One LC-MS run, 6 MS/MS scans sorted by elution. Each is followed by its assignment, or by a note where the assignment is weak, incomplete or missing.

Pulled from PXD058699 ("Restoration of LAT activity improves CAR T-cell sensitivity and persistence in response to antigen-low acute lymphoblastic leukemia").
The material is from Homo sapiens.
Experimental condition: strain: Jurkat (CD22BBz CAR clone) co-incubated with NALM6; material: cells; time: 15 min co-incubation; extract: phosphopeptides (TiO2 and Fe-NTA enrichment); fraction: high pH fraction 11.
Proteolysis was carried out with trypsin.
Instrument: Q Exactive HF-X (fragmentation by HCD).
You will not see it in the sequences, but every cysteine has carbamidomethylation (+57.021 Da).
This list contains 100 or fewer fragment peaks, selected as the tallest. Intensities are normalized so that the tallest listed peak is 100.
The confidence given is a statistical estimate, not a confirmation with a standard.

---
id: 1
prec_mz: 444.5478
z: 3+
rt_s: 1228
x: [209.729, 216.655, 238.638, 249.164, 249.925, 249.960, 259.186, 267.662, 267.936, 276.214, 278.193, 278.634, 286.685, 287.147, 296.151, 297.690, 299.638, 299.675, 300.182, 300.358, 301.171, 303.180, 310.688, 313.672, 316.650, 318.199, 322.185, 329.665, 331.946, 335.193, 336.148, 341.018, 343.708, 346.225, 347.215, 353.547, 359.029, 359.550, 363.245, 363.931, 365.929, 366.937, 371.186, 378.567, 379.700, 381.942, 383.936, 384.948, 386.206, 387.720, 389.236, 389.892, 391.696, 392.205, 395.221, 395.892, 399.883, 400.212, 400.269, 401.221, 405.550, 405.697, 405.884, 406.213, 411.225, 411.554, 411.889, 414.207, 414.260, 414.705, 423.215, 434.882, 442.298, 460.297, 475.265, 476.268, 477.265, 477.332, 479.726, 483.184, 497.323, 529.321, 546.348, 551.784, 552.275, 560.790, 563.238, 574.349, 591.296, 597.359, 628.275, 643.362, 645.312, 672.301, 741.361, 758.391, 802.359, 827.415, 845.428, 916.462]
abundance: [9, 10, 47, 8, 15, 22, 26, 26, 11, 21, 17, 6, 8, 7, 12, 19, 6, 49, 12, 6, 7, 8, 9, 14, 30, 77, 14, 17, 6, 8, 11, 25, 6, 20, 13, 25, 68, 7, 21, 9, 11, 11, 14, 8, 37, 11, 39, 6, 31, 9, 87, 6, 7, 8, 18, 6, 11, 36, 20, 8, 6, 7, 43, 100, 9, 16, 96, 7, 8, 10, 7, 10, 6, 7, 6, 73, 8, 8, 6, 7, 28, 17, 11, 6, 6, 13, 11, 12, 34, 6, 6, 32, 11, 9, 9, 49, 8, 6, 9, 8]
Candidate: LR[Label:13C(6)]SPS[Phospho]NDSAHR[Label:13C(6)]
Probability correct: 0.95
Not ruled out: -
Precursor mass error: +2.5 ppm
Bond coverage: 7 of 10
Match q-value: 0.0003
Measured neutral mass: 1330.622 Da
Peak assignments: p-H3PO4 3+ 411.889, y3 389.236, y2 318.199, y4 476.268, b7-H3PO4 758.391, y4 2+ 238.638, b7-H3PO4 2+ 379.700, y5 591.296, b6-H3PO4 643.362, b2-NH3 259.186, b2 276.214, b3 363.245, b5-H3PO4 529.321, b6-H3PO4 2+ 322.185, y10-H3PO4 2+ 560.790, int(R[Label:13C(6)]SP) 347.215, y5 2+ 296.151, b8-H3PO4 845.428, b9-H3PO4 916.462, y5-H2O 2+ 287.147, b4 460.297, y2-NH3 301.171, b8-H3PO4 2+ 423.215, y9-H3PO4 2+ 479.726

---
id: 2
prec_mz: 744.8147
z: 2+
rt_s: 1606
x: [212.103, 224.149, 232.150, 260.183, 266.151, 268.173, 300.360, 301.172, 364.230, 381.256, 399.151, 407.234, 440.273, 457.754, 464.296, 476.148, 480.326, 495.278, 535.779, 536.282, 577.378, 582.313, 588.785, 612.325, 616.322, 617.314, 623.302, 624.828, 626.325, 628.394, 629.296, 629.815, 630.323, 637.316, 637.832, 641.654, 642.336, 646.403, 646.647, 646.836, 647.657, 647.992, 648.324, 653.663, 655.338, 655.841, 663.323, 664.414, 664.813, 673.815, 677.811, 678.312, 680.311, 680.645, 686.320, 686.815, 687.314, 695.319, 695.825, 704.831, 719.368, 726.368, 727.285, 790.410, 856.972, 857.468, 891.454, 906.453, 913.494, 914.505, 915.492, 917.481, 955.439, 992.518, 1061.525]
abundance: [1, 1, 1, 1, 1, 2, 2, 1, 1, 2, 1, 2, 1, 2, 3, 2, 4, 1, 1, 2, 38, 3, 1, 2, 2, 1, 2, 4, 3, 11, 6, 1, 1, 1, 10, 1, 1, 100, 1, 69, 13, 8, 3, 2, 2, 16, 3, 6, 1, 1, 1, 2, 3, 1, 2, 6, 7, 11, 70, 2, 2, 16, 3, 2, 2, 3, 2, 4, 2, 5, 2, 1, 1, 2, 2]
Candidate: S[Phospho]R[Label:13C(6)]S[Phospho]TTAHSWQR[Label:13C(6)]
Probability correct: 0.90
Not ruled out: -
Precursor mass error: +2.5 ppm
Bond coverage: 6 of 10
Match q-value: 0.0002
Measured neutral mass: 1487.615 Da
Peak assignments: p-H3PO4 2+ 695.825, y4 582.313, y9-H3PO4 1061.525, y10-H3PO4 2+ 612.325, y8 992.518, y5 719.368, y6 790.410, y7 891.454, b2-H3PO4 232.150, b3-H3PO4 399.151, y3 495.278

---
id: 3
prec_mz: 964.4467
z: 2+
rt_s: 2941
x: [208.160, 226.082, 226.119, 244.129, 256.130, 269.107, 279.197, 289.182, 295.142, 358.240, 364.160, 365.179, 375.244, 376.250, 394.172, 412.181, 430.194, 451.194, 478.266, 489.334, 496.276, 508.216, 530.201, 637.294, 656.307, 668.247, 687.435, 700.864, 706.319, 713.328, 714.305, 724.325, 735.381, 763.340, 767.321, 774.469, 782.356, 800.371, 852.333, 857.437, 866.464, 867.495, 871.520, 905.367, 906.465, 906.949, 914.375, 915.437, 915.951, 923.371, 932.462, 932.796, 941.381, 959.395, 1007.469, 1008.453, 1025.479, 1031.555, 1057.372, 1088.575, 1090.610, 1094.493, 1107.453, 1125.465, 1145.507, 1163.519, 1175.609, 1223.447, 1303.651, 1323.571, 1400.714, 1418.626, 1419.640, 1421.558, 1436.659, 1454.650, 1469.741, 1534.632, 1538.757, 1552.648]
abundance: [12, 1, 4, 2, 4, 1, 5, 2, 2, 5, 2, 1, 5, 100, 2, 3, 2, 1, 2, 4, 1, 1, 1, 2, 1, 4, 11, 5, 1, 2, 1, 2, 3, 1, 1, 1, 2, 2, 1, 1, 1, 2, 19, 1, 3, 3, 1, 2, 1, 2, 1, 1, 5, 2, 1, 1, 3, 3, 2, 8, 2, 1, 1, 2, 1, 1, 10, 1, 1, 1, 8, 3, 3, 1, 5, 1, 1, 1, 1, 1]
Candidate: VSSSS[Phospho]PQSGCPSPTIPAGK[Label:2H(4)]
Probability correct: 0.85
Not ruled out: none of these (prob. 0.15)
Precursor mass error: +4.8 ppm
Bond coverage: 12 of 18
Measured neutral mass: 1926.879 Da
Peak assignments: y4 376.250, y9 871.520, y2 208.160, y7 687.435, y12 1175.609, y14 1400.714, y11 1088.575, y14 2+ 700.864, y3 279.197, y4-H2O 358.240, int(PQ) 226.119, y5 489.334, b3-H2O 256.130, y15-H3PO4 2+ 735.381, y10 1031.555, b5-H3PO4 430.194, b10-H3PO4 959.395, b10 1057.372, int(PQSGC) 530.201, b14-H2O 1421.558, b15-H2O 1534.632, y8 774.469, y13 1303.651, int(PSPTI) 496.276, b12-H2O 1223.447, b15 1552.648, y15-H3PO4 1469.741, b15-H3PO4 1454.650

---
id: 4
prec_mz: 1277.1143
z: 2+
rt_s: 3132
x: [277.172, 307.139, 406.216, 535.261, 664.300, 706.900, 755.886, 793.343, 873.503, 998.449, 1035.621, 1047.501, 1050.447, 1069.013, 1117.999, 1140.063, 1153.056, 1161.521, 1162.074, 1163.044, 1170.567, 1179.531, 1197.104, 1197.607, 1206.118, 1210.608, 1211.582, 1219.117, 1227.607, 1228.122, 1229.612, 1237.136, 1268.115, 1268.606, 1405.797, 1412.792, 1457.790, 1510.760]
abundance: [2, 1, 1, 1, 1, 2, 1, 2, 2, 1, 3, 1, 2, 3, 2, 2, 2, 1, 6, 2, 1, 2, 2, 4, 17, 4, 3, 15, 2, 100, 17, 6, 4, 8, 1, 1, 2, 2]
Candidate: R[Label:13C(6)]NEEEES[Phospho]TSQIER[Label:13C(6)]PLSQEPAK[Label:2H(4)]
Probability correct: 0.45
Not ruled out: R[Label:13C(6)]NEEEESTS[Phospho]QIER[Label:13C(6)]PLSQEPAK[Label:2H(4)] (prob. 0.35); R[Label:13C(6)]NEEEEST[Phospho]SQIER[Label:13C(6)]PLSQEPAK[Label:2H(4)] (prob. 0.15)
The doubt is over which residue is modified.
Measured neutral mass: 2552.214 Da
Peak assignments, assuming the first: p-H3PO4 2+ 1228.122, p-NH3 2+ 1268.606, p-H2O 2+ 1268.115, b18-H3PO4 2+ 1069.013, y9 1035.621, b18 2+ 1117.999, y8 873.503, b9-H3PO4 1050.447, b6 793.343, b20-H3PO4 2+ 1153.056, b2 277.172, b5 664.300, b3 406.216, b4 535.261, y12 1405.797

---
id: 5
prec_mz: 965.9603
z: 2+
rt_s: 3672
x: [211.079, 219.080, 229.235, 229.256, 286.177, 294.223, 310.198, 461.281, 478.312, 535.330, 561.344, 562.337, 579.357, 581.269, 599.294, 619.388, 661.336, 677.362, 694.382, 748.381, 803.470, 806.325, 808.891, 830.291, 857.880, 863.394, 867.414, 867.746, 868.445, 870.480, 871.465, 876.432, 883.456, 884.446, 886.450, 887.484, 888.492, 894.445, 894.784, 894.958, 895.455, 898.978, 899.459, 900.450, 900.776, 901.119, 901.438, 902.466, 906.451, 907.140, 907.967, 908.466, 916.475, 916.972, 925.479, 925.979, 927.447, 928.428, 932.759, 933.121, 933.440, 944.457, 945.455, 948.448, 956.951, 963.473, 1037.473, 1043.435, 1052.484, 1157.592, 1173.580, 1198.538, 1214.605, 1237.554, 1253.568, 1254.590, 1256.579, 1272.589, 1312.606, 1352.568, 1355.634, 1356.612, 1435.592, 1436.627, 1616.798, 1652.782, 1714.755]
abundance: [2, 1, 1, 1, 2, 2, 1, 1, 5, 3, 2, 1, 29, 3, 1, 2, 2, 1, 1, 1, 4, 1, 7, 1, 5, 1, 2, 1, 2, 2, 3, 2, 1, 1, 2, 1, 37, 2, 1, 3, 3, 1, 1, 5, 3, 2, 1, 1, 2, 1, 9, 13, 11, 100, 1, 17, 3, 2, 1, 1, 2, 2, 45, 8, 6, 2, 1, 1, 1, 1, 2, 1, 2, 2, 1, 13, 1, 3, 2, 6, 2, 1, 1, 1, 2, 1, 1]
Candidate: R[Label:13C(6)]FSTYSQS[Phospho]PPDTPSLR[Label:13C(6)]
Probability correct: 0.99
Not ruled out: -
Precursor mass error: +1.9 ppm
Bond coverage: 9 of 15
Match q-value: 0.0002
Measured neutral mass: 1929.906 Da
Peak assignments: p-H3PO4 2+ 916.972, b8-H3PO4 945.455, y8 888.492, y5 579.357, b11-H3PO4 1254.590, p-H2O 2+ 956.951, b11 1352.568, y4 478.312, y8-NH3 871.465, b7 876.432, b10 1237.554, b12-H3PO4 1355.634, y8-H2O 870.480, y2 294.223, b5 661.336, y5-H2O 561.344, y11-NH3 1253.568, y5-NH3 562.337, y6 694.382, b6 748.381, b12-H2O 1435.592, b15-H3PO4 1652.782, y4-NH3 461.281, b8 1043.435, b2 310.198, y9-H2O 1037.473, y6-NH3 677.362

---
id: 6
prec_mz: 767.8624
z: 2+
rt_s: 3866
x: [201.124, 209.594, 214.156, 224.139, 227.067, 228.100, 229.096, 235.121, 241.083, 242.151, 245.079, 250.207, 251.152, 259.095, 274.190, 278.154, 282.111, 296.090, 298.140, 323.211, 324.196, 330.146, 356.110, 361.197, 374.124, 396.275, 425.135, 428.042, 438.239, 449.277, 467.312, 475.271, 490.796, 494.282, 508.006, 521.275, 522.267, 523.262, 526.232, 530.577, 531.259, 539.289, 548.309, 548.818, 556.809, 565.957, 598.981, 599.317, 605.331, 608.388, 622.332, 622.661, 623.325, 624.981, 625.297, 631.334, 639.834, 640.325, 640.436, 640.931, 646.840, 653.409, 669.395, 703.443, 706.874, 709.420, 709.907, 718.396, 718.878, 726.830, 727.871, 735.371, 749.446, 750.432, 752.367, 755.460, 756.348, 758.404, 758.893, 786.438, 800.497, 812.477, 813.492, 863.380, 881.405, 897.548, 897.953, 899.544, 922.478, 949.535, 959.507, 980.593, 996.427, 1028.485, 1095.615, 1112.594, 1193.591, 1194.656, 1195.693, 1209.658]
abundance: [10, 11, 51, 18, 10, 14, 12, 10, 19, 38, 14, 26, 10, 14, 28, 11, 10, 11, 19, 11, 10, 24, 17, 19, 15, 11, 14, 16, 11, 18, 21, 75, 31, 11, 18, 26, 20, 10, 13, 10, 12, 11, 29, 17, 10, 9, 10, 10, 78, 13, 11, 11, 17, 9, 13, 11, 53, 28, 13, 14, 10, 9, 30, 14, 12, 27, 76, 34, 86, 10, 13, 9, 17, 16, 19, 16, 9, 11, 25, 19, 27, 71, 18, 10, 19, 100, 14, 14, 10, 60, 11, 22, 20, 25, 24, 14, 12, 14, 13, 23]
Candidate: SAS[Phospho]PYHGFTIVNR[Label:13C(6)]
Probability correct: 0.85
Not ruled out: S[Phospho]ASPYHGFTIVNR[Label:13C(6)] (prob. 0.10)
The doubt is over which residue is modified.
Precursor mass error: +1.9 ppm
Bond coverage: 6 of 12
Measured neutral mass: 1533.710 Da
Peak assignments, assuming the first: p-H3PO4 2+ 718.878, y10 2+ 605.331, y8 2+ 475.271, y7 812.477, y8 949.535, y11-H3PO4 2+ 639.834, y10 1209.658, y6 755.460, b3-H3PO4 228.100, y9 1112.594, y5 608.388, y2-NH3 278.154, y9 2+ 556.809